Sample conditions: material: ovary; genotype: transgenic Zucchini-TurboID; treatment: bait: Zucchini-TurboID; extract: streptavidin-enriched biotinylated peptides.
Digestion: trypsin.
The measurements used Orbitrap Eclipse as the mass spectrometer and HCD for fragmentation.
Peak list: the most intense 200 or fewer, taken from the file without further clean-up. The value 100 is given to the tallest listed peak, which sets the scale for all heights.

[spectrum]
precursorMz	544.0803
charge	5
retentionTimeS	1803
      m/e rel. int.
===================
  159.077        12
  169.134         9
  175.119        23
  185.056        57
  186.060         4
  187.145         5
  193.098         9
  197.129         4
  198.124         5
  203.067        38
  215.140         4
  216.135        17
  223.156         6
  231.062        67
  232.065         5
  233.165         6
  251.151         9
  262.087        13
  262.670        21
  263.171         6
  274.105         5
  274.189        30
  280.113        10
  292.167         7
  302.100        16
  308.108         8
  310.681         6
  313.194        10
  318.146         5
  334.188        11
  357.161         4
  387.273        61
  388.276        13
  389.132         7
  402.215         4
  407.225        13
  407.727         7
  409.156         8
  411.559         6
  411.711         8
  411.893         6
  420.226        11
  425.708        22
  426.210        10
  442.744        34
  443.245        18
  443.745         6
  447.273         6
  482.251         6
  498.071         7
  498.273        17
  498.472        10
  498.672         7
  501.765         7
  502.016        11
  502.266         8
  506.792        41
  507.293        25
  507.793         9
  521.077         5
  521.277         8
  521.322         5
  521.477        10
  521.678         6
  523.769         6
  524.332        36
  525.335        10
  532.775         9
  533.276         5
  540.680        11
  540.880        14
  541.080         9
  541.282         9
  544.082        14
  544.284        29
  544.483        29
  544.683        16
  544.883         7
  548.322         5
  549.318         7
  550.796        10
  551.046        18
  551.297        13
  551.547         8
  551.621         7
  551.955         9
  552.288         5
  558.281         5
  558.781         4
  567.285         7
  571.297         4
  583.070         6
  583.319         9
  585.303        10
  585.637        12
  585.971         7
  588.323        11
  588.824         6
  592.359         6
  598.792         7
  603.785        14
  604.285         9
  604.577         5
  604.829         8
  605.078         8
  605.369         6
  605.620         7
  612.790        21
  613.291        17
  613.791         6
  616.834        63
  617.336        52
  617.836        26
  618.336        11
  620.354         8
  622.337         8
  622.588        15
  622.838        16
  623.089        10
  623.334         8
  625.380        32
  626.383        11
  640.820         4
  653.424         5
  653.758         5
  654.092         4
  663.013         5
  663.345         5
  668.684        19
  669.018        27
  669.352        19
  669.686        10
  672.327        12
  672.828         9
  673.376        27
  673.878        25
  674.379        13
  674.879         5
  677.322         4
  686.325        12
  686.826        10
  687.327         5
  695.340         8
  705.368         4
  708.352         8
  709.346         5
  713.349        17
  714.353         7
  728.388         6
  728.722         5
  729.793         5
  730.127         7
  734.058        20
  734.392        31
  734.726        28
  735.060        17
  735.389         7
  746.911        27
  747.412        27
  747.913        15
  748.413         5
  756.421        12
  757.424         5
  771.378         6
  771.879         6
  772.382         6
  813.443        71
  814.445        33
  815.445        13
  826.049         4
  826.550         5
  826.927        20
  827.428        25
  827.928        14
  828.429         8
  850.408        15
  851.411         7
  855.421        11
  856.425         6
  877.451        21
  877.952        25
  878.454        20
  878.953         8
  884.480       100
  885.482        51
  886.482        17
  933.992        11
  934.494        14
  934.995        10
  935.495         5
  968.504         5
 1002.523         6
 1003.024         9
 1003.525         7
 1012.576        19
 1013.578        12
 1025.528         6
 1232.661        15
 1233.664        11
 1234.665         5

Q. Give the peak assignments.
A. y8 (884.480); y7 (813.443); b2 (231.062); y11++ (616.834); y3 (387.273); y11++ isotope (617.336); y8 isotope (885.482); y9++ (506.792); a2 (203.067); y4 (524.332); y8++ (442.744); y7 isotope (814.445); y5 (625.380); y19+++ isotope (734.392); y2 (274.189); p^5 2nd isotope (544.483); p^5 isotope (544.284); y19+++ 2nd isotope (734.726); y13++ (746.911); y17+++ isotope (669.018); y13++ isotope (747.412); y12++ (673.376); y11++ 2nd isotope (617.836); y9++ isotope (507.293); y14++ isotope (827.428); y15++ isotope (877.952); y12++ isotope (673.878); y1 (175.119); b8++ (425.708); y15++ (877.451); y4++ (262.670); b11++ (612.790); y14++ (826.927); y15++ 2nd isotope (878.454); y19+++ (734.058); y9 (1012.576); y17+++ (668.684); y17+++ 2nd isotope (669.352); y8++ isotope (443.245); internal-SK (216.135); y19+++ 3rd isotope (735.060); b11++ isotope (613.291); y13+++ (498.273); b7 (713.349); y8 2nd isotope (886.482); b3 (302.100); p^5 3rd isotope (544.683); y11 (1232.661); y13++ 2nd isotope (747.913); b8 (850.408); y14++ 2nd isotope (827.928); p-NH3^5 isotope (540.880); y16++ isotope (934.494); b11-H2O++ (603.785); p^5 (544.082); internal-TC[Carbamidomethyl] (262.087); y7++ (407.225); y3 isotope (388.276); y12++ 2nd isotope (674.379); y7 2nd isotope (815.445); b12++ (686.325); y6 (756.421); internal-AS (159.077); y9 isotope (1013.578); y15+++ isotope (585.637); y16++ (933.992); y11++ 3rd isotope (618.336); p-NH3^5 (540.680); internal-GYKA (420.226); y11 isotope (1233.664); y5 isotope (626.383); internal-PVH (334.188); y10++ (588.323); y4 isotope (525.335); y5++ (313.194); internal-C[Carbamidomethyl]F-CO (280.113); b8++ isotope (426.210); y16++ 2nd isotope (934.995); b12++ isotope (686.826); y15+++ (585.303); y23^5 2nd isotope (521.477); y17+++ 3rd isotope (669.686); b10++ (532.775); p-NH3^5 2nd isotope (541.080); y9++ 2nd isotope (507.793); internal-PV-CO (169.134); internal-HL (251.151); y17++ isotope (1003.024); p-NH3^5 3rd isotope (541.282); y14+++ isotope (551.955); b11-H2O++ isotope (604.285); internal-PVHLTC[Carbamidomethyl] (708.352); y23^5 isotope (521.277); internal-C[Carbamidomethyl]F (308.108); internal-TC[Carbamidomethyl]F (409.156); y14++ 3rd isotope (828.429); b7-H2O (695.340); y15++ 3rd isotope (878.953); internal-YK (292.167); b4 (389.132); y14+++ (551.621); y22^5 (498.071); b8 isotope (851.411); y7++ isotope (407.727); y15+++ 2nd isotope (585.971); y17++ 2nd isotope (1003.525); b7 isotope (714.353); b10-H2O++ (523.769); y4++ isotope (263.171); y10++ isotope (588.824); b11++ 2nd isotope (613.791); y8++ 2nd isotope (443.745); b9++ (482.251); b14++ (771.378); y23^5 3rd isotope (521.678); y17++ (1002.523); b14++ 2nd isotope (772.382); y11+++ (411.559); b14++ isotope (771.879); y11+++ isotope (411.893); internal-HL-CO (223.156); internal-PVHL (447.273); b12++ 2nd isotope (687.327); b2 isotope (232.065); internal-SK-H2O (198.124); y6 isotope (757.424); internal-PVHLT (548.322); y13++ 3rd isotope (748.413); internal-LT-CO (187.145); y16++ 3rd isotope (935.495); y11 2nd isotope (1234.665); y23^5 (521.077); b10++ isotope (533.276); a3 (274.105); y12++ 3rd isotope (674.879); y14+++ 2nd isotope (552.288); internal-LT (215.140); b12-H2O++ (677.322); internal-PV (197.129)

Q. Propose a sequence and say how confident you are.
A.
#1 DDASKPVHLTC[Carbamidomethyl]FIGYKAGMTHIVR (0.99)